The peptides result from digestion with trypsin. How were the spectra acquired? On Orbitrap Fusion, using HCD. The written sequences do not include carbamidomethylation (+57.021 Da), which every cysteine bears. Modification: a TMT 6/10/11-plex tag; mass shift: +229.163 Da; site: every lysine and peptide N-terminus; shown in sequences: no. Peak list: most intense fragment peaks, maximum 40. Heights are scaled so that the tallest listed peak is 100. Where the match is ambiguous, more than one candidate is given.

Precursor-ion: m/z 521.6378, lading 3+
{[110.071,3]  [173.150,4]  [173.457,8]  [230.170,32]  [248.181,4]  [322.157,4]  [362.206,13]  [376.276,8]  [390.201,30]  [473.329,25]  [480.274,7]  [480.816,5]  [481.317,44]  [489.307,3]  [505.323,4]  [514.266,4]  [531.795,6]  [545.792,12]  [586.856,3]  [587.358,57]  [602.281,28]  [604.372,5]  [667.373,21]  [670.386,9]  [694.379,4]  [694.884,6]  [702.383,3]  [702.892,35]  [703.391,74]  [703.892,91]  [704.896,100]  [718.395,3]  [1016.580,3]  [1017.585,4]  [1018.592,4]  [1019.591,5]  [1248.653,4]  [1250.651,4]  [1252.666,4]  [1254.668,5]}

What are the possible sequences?
CPDKMPK
Reliability: 99%

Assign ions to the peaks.
587.358 (y6++); 481.317 (y4++); 230.170 (cleaved tag); 390.201 (b1); 602.281 (b3); 473.329 (y2); 362.206 (a1); 545.792 (b5++); 376.276 (y1); 480.274 (b4++); 604.372 (y3)

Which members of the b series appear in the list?
b1, b3, b4 and b5.

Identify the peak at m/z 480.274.
Peak m/z 480.274 -> b4++: the first 4 residues (CPDK), charge 2+.

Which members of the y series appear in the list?
y1, y2, y3, y4 and y6.

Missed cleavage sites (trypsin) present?
1 (after K4).